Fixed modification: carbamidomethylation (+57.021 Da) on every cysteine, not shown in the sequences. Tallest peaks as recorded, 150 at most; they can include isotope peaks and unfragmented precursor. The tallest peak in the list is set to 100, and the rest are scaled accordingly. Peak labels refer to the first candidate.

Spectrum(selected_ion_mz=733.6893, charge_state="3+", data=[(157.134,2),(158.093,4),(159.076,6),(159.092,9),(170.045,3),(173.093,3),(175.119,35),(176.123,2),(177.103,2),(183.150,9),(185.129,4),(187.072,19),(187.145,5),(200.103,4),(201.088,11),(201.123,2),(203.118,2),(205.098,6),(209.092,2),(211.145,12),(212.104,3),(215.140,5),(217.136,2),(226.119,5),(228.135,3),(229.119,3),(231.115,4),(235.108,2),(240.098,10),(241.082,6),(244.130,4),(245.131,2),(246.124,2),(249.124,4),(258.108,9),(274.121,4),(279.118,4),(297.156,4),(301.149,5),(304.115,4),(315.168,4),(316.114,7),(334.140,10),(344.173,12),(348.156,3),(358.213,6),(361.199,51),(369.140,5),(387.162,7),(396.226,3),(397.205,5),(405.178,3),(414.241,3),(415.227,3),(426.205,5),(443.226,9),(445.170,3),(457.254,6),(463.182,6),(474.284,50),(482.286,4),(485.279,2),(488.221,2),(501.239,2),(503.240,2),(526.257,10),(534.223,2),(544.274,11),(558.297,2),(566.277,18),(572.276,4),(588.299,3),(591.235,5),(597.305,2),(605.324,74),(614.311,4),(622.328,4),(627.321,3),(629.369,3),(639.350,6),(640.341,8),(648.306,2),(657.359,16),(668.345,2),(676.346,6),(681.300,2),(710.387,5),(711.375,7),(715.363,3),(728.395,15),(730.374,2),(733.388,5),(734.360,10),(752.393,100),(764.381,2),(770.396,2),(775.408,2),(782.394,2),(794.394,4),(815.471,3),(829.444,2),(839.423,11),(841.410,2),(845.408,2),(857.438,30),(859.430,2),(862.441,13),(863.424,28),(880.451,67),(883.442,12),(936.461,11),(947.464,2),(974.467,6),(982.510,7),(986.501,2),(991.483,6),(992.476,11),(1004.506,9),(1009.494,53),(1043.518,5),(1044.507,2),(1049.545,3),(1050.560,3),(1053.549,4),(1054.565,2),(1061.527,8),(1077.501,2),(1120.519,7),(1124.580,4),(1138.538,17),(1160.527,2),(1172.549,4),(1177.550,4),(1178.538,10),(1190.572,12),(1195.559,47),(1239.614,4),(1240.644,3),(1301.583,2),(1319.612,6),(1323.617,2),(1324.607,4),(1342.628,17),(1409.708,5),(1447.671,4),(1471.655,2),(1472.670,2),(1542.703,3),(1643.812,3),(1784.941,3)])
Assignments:
y1 175.12
y2 361.20
y3 474.28
y4 605.32
y5 752.39
y6 880.45
y7 1009.49
y8 1138.54
y9 1195.56
y10 1342.63
y12 1542.70
b2 244.13
b3 315.17
b4 443.23
b5 544.27
b6 657.36
b7 728.40
b8 857.44
b9 1004.51
b10 1061.53
b11 1190.57
b12 1319.61
b13 1447.67
y1-NH3 158.09
y2-NH3 344.17
y3-NH3 457.25
y4-NH3 588.30
y6-NH3 863.42
y7-H2O 991.48
y7-NH3 992.48
y8-H2O 1120.52
y9-H2O 1177.55
y9-NH3 1178.54
y10-H2O 1324.61
b2-H2O 226.12
b3-H2O 297.16
b6-H2O 639.35
b7-H2O 710.39
b7-NH3 711.38
b8-H2O 839.42
b9-H2O 986.50
b10-H2O 1043.52
b10-NH3 1044.51
a8 829.44
LA-CO internal 157.13
GE-CO internal 159.08
AE-CO internal 173.09
FG-CO internal 177.10
LA internal 185.13
GE internal 187.07
TL-CO internal 187.15
AQ internal 200.10
AE internal 201.09
FG internal 205.10
TL internal 215.14
ML-CO internal 217.14
EQ-H2O internal 240.10
ML internal 245.13
EQ internal 258.11
FM internal 279.12
AQT internal 301.15
GEE internal 316.11
EFG internal 334.14
AEF internal 348.16
EQF internal 405.18
EFGE internal 463.18
EEQF internal 534.22
immonium W 159.09
y1 iso1 176.12
Proposed peptides: {"DKAQTLAEFGEEQFMLWR": "99%"}
Theoretical neutral mass: 2198.0466 Da
Precursor error: -0.3 ppm
Explained intensity: 73%
Cleavages seen: 16 of 17
Protein match: 2,3-bisphosphoglycerate-dependent phosphoglycerate mutase (gpmA2, A0ABY3Z5M1)

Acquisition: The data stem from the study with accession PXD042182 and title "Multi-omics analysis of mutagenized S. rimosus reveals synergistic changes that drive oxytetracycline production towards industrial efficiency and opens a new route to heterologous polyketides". This one is from Streptomyces rimosus subsp. rimosus. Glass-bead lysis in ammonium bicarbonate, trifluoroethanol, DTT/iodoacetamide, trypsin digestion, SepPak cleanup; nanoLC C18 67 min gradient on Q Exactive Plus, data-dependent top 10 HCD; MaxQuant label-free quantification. Recorded for this sample: material: cells. Digestion protease: trypsin. Charge deconvolution was applied to those fragments whose charge was readable.